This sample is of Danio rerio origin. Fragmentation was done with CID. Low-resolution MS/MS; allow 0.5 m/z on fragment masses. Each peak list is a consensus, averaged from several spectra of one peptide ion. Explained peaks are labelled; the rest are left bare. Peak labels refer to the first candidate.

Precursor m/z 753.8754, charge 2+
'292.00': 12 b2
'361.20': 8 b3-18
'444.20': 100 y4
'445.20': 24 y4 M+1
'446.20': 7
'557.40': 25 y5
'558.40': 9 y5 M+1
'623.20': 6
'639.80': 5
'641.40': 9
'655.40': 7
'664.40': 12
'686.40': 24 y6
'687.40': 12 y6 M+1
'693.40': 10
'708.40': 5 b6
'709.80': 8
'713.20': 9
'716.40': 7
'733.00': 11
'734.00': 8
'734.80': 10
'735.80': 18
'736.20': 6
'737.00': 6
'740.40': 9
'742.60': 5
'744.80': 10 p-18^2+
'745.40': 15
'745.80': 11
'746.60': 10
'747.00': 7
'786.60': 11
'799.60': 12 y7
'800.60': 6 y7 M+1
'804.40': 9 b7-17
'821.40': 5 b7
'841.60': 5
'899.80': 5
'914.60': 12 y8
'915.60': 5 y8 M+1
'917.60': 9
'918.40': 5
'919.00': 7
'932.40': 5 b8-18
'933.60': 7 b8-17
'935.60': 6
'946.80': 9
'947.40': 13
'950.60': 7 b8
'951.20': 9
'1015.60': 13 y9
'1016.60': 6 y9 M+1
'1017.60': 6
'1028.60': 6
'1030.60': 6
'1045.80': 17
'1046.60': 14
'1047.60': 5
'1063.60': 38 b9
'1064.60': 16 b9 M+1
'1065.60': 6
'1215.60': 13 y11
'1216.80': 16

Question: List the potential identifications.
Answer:
- YQSLTDIEIPGDR: confident

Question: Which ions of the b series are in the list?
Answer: b2, b6, b7, b8 and b9.

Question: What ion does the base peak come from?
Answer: The annotation at m/z 444.20 is y4, which stands for the last 4 residues (PGDR), charge 1+.

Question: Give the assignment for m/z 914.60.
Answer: m/z 914.60 is labelled y8, which refers to the last 8 residues (DIEIPGDR), charge 1+.

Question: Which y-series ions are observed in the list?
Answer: y4, y5, y6, y7, y8, y9 and y11.